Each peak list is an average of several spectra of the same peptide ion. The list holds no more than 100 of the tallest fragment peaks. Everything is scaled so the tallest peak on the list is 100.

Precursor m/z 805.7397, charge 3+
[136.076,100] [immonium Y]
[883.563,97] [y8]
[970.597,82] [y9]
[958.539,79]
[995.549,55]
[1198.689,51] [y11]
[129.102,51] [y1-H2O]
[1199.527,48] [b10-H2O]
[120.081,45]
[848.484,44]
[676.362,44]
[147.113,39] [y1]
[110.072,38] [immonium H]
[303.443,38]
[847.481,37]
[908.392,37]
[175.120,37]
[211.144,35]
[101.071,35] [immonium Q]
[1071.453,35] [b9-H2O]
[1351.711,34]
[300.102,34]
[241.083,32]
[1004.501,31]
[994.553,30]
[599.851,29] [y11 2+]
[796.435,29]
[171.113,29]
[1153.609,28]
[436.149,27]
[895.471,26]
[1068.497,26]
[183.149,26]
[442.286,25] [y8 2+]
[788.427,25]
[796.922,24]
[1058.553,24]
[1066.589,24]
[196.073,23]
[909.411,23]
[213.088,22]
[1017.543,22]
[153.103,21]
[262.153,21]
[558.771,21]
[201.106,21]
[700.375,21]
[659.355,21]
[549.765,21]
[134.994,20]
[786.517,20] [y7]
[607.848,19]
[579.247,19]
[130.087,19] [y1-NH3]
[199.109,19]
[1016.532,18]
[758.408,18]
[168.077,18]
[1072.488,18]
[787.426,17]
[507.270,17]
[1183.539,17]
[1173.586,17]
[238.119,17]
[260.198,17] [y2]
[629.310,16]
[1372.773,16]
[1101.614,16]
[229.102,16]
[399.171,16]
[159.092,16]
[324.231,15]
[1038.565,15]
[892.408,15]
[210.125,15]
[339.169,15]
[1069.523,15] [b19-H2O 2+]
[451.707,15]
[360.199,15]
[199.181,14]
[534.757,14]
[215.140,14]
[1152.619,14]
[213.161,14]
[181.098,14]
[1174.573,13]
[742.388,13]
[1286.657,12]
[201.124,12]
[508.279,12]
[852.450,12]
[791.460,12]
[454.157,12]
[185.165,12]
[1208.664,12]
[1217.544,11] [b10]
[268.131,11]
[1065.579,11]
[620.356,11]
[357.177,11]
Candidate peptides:
1) GNDM[Oxidation]ISHLY[Acetyl]QPMSPSVLNLIK 90%
Calculated mass: 2414.1974 Da; Intensity explained: 28%; Bond coverage: 6 of 20; Protein match: Phosphoenolpyruvate-protein phosphotransferase (ptsI, P08839); Residues: 466-486; Residues whose order the peaks leave open: G1-Q10, P11-M12, S15-L19

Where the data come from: Sample source (organism): Escherichia coli. Tandem mass spectra were obtained by HCD.